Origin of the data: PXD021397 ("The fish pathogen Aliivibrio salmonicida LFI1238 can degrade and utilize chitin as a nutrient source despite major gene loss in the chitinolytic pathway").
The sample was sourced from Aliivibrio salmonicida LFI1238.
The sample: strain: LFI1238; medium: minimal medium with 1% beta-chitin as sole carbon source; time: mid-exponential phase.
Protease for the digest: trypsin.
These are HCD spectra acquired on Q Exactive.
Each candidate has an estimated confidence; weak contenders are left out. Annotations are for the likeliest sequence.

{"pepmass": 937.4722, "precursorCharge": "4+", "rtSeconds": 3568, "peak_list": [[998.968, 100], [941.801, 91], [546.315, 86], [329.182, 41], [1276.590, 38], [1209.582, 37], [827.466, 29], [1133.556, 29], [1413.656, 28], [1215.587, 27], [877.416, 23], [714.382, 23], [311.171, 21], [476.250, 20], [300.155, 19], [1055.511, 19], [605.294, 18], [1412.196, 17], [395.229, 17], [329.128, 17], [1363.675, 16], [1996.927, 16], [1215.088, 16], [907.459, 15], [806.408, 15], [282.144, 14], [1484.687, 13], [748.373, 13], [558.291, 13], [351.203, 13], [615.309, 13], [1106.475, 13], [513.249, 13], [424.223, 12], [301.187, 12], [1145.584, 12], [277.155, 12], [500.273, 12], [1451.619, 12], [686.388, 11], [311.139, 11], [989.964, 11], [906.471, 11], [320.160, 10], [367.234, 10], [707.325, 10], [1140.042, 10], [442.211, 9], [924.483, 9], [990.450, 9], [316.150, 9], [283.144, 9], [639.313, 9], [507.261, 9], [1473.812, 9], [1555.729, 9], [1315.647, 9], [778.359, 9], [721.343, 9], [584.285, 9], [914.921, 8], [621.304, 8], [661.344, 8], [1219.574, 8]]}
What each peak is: 546.32 y4 | 661.34 y5 +N[+0.9840] | 748.37 y6 +S | 877.42 y7 +E | 1219.57 y10 +LND | 1276.59 y11 +G | 1413.66 y12 +H | 707.33 y12²⁺ | 1484.69 y13 +A | 1555.73 y14 +A | 778.36 y14²⁺ | 914.92 y16²⁺ +C[+57.0215]L | 1996.93 y18 +PA | 998.97 y18²⁺ | 1055.51 y19²⁺ +I | 1133.56 y21²⁺ +GV | 1215.09 y22²⁺ +Y | 1363.68 y25²⁺ +PSL | 1412.20 y26²⁺ +P | 941.80 y26³⁺ | 329.18 b3 +NTL | 476.25 b4 +F | 639.31 b5 +Y | 924.48 b8 +LAT | 989.96 y18-H2O²⁺ | 990.45 y18-NH3²⁺ | 311.17 b3-H2O | 621.30 b5-H2O | 806.41 b7-NH3 | 906.47 b8-H2O | 907.46 b8-NH3 | 301.19 a3 | 277.16 int. YL | 282.14 int. PPS | 283.14 int. FY-CO | 311.14 int. FY | 320.16 int. YGV | 329.13 int. PAC[+57.0215] | 367.23 int. GVIP | 395.23 int. PPSL | 424.22 int. LFY | 442.21 int. IPAC[+57.0215] | 513.25 int. PAC[+57.0215]LA | 558.29 int. PPSLY | 584.29 int. PAC[+57.0215]LAA | 615.31 int. PPSLYG | 1215.59 y22²⁺ isotope
Peptide call: NTLFYLATPPSLYGVIPAC[+57.0215]LAAHGLNDESN[+0.9840]GWKR
Confidence: 99%
PTMs: carbamidomethylation on C19 and deamidation on N30
Calculated mass: 3745.8563 Da
Cleavages seen: 19 of 33
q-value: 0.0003
Protein's organism: Aliivibrio salmonicida
Neutral mass: 3745.860 Da